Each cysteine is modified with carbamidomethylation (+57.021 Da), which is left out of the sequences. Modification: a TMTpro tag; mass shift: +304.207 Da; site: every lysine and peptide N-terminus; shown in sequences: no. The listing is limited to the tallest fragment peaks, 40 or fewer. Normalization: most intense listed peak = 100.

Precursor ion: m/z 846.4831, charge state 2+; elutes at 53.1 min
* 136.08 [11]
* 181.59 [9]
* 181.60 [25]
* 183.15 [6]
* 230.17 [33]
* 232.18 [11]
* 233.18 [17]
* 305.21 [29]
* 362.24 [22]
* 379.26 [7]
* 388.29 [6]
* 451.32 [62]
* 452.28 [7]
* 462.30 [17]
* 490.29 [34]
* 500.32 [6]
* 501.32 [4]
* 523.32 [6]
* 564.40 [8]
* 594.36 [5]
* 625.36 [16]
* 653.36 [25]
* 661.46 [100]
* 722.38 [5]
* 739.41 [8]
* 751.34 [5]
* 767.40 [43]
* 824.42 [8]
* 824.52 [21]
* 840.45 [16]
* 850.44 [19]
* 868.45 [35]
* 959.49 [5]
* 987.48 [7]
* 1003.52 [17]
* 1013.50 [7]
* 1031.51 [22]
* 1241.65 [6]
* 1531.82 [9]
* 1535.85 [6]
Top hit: GQYNTYPIK
Assignment confidence: 99%
Elemental formula: C66[13C]14H124N14[15N]4O21
Theoretical neutral mass: 1690.9540 Da
Mass error: -1.4 ppm
Bond coverage: 8 of 8
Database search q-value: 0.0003
Source protein: Protein transport protein Sec61 subunit alpha isoform 1 (Sec61a1, P61620)
Residues: 274-282
Taxon: Mus musculus
Precursor neutral mass: 1690.952 Da
Order not fixed by the main ion series: none
Ion assignments:
451.32	y1
564.40	y2
661.46	y3
824.52	y4
362.24	b1
490.29	b2
653.36	b3
767.40	b4
868.45	b5
1031.51	b6
1241.65	b8
850.44	b5-H2O
1013.50	b6-H2O
462.30	a2
625.36	a3
739.41	a4
840.45	a5
1003.52	a6
136.08	Imm-Y
305.21	cleaved tag

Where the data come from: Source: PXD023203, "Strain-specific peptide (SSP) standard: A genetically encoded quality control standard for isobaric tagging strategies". The biological material was derived from Mus musculus. Experimental condition: material: liver; mixed channels: liver from 8 mouse strains (129S1/SvImJ, A/J, C57BL/6J, CAST/EiJ, NOD/ShiLtJ, NZO/HlLtJ, PWK/PhJ, WSB/EiJ). Proteins were proteolysed with trypsin. Which instrument and fragmentation? Orbitrap Eclipse and HCD.